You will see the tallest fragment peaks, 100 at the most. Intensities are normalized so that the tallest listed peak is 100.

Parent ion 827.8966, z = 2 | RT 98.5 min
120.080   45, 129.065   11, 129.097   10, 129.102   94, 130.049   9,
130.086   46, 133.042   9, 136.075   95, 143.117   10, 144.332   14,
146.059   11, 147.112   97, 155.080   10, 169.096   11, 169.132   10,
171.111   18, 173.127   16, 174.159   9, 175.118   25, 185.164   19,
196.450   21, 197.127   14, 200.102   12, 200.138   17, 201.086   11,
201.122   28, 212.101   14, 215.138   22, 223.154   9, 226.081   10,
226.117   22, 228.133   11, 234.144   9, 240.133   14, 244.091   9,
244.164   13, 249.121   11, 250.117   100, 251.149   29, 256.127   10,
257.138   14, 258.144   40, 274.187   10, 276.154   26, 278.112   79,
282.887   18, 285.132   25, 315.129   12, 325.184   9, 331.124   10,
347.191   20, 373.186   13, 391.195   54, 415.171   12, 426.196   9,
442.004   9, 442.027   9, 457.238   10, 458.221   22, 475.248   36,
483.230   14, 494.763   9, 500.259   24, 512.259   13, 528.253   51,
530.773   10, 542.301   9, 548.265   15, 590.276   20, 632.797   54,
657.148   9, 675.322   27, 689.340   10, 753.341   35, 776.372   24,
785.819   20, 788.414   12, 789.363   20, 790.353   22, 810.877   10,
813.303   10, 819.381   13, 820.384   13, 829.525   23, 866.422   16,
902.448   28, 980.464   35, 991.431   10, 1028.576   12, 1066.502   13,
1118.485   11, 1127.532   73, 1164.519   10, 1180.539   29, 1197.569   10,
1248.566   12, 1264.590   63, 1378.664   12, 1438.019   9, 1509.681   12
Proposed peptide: NYLHFNLYDQAEK
Match confidence: high, 99%
Modified residues: none | Chemical formula: C76H107N19O23 | Calculated mass: 1653.7787 Da | Precursor mass error: -0.0 ppm | Matched intensity: 65% | Backbone bonds with an ion: 11 of 12 | Protein match: 26S proteasome non-ATPase regulatory subunit 3 (PSMD3, A0A671WHM3) | Location: 242-254 | Organism: Sparus aurata | Neutral mass: 1653.779 Da
Matched peaks: 147.112 -> y1, 276.154 -> y2, 347.191 -> y3, 475.248 -> y4, 590.276 -> y5, 753.341 -> y6, 866.422 -> y7, 980.464 -> y8, 1127.532 -> y9, 1264.590 -> y10, 632.797 -> y10²⁺, 689.340 -> y11²⁺, 278.112 -> b2, 391.195 -> b3, 528.253 -> b4, 675.322 -> b5, 789.363 -> b6, 902.448 -> b7, 1180.539 -> b9, 129.102 -> y1-H2O, 130.086 -> y1-NH3, 258.144 -> y2-H2O, 457.238 -> y4-H2O, 458.221 -> y4-NH3, 373.186 -> b3-H2O, 250.117 -> a2, 500.259 -> a4, 819.381 -> parent-NH3²⁺, 200.102 -> int(QA), 200.138 -> int(NL-CO), 201.086 -> int(AE), 223.154 -> int(LH-CO), 228.133 -> int(NL), 244.091 -> int(DQ), 251.149 -> int(LH), 257.138 -> int(HF-CO), 285.132 -> int(HF), 315.129 -> int(DQA), 512.259 -> int(LHFN), 120.080 -> imm(F), 136.075 -> imm(Y)

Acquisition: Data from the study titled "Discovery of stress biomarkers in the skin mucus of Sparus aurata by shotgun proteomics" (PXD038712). Sampled organism(s): Sparus aurata. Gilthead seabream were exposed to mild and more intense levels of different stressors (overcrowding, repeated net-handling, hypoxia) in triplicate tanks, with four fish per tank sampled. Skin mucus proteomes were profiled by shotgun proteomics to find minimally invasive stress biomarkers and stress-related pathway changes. Recorded for this sample: material: skin mucus; treatment: repeated net-handling. Digested with trypsin. The measurements were made on Q Exactive.